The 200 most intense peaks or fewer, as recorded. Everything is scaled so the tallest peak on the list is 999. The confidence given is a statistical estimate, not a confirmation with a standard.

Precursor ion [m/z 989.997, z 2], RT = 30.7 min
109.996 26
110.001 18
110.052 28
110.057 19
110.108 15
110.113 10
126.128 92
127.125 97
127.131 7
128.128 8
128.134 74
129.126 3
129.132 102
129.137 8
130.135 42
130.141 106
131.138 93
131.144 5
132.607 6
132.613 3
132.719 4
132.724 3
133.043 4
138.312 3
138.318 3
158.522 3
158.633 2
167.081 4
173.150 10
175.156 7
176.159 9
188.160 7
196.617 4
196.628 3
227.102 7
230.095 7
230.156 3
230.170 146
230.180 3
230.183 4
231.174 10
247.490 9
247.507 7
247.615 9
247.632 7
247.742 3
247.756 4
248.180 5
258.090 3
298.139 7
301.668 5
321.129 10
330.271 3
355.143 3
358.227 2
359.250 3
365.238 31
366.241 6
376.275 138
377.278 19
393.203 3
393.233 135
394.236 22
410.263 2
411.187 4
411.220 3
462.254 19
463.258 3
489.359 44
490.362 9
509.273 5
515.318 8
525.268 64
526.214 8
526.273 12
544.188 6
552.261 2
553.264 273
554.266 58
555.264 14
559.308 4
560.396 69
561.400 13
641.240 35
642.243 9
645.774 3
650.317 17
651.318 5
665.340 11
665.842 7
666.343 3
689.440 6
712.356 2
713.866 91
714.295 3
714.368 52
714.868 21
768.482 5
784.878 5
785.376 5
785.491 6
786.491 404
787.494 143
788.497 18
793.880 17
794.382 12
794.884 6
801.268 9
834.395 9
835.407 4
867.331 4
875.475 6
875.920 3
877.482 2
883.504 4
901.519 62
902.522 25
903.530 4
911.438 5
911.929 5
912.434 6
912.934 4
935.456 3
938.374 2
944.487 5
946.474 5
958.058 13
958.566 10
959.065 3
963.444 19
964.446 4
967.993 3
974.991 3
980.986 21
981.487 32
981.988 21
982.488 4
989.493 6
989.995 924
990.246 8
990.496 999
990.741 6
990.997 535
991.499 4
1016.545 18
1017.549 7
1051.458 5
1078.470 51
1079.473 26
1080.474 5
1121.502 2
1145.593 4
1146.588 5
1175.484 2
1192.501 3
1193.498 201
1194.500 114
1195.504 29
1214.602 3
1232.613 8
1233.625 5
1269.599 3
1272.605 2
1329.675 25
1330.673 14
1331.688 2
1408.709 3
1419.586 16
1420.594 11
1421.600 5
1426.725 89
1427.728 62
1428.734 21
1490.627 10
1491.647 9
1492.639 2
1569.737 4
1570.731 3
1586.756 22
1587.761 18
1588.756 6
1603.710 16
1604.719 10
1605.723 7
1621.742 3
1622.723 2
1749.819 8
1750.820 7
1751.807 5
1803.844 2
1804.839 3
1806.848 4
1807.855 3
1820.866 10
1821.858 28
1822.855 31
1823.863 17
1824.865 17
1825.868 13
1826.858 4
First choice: (+229.16)-YC(+57.02)PPSEDDPEALK(+229.16), 0.99
Monoisotopic mass: 1977.9759 Da; Intensity explained: 91%; Bond coverage: 12 of 12; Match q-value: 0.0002; Protein: Alpha-1,4 glucan phosphorylase (DQK91_00720, A0A6P1ZKK9); Position in protein: 25-37; Measured neutral mass: 1977.979 Da
Fragment annotation: 126.128 [tag reporter], 127.125 [tag reporter], 127.131 [tag reporter], 128.128 [tag reporter], 128.134 [tag reporter], 129.126 [tag reporter], 129.132 [tag reporter], 129.137 [tag reporter], 130.135 [tag reporter], 130.141 [tag reporter], 131.138 [tag reporter], 131.144 [tag reporter], 133.043 [imm C(cam)], 227.102 [internal PE], 230.095 [internal C(+57.02)P-28], 230.170 [cleaved tag], 231.174 [cleaved tag M+1], 258.090 [internal C(+57.02)P], 298.139 [internal PEA], 355.143 [internal C(+57.02)PP], 359.250 [y1-17], 365.238 [a1], 366.241 [a1 M+1], 376.275 [y1], 377.278 [y1 M+1], 393.233 [b1], 394.236 [b1 M+1], 411.187 [internal PPSE], 411.220 [internal PEAL], 489.359 [y2], 490.362 [y2 M+1], 525.268 [a2], 526.214 [internal PPSED], 526.273 [a2 M+1], 544.188 [internal PSEDD], 553.264 [b2], 554.266 [b2 M+1], 555.264 [b2 M+2], 560.396 [y3], 561.400 [y3 M+1], 641.240 [internal PPSEDD], 642.243 [internal PPSEDD M+1], 650.317 [b3], 651.318 [b3 M+1], 665.340 [y10^2], 665.842 [y10^2 M+1], 666.343 [y10^2 M+2], 689.440 [y4], 713.866 [y11^2], 714.368 [y11^2 M+1], 714.868 [y11^2 M+2], 768.482 [y5-18], 784.878 [y12-18^2], 785.376 [y12-18^2 M+1], 786.491 [y5], 787.494 [y5 M+1], 788.497 [y5 M+2], 793.880 [y12^2], 794.382 [y12^2 M+1], 794.884 [y12^2 M+2], 834.395 [b5], 883.504 [y6-18], 901.519 [y6], 902.522 [y6 M+1], 903.530 [y6 M+2], 963.444 [b6], 964.446 [b6 M+1], 980.986 [precursor-18^2], 981.487 [precursor-17^2], 981.988 [precursor-17^2 M+1], 982.488 [precursor-17^2 M+2], 989.995 [precursor^2], 990.496 [precursor^2 M+1], 990.997 [precursor^2 M+2], 991.499 [precursor^2 M+3], 1016.545 [y7], 1017.549 [y7 M+1], 1078.470 [b7], 1079.473 [b7 M+1], 1080.474 [b7 M+2], 1145.593 [y8], 1146.588 [y8 M+1], 1175.484 [b8-18], 1193.498 [b8], 1194.500 [b8 M+1], 1195.504 [b8 M+2], 1214.602 [y9-18], 1232.613 [y9], 1233.625 [y9 M+1], 1329.675 [y10], 1330.673 [y10 M+1], 1408.709 [y11-18], 1419.586 [b10], 1420.594 [b10 M+1], 1421.600 [b10 M+2], 1426.725 [y11], 1427.728 [y11 M+1], 1428.734 [y11 M+2], 1490.627 [b11], 1569.737 [y12-17], 1570.731 [y12-17 M+1], 1586.756 [y12], 1587.761 [y12 M+1], 1588.756 [y12 M+2], 1603.710 [b12], 1604.719 [b12 M+1], 1605.723 [b12 M+2]

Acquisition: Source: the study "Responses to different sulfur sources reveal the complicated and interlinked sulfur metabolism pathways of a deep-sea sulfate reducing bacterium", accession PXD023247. The biological material was derived from Oceanidesulfovibrio marinus. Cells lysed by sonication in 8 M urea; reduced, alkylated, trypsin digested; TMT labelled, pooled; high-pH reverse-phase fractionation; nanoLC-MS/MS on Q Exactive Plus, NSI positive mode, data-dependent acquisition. Sample conditions: run type: fraction series; strain: CS1; material: cells. The enzyme used for digestion was trypsin. How were the spectra acquired? On Q Exactive Plus, using HCD.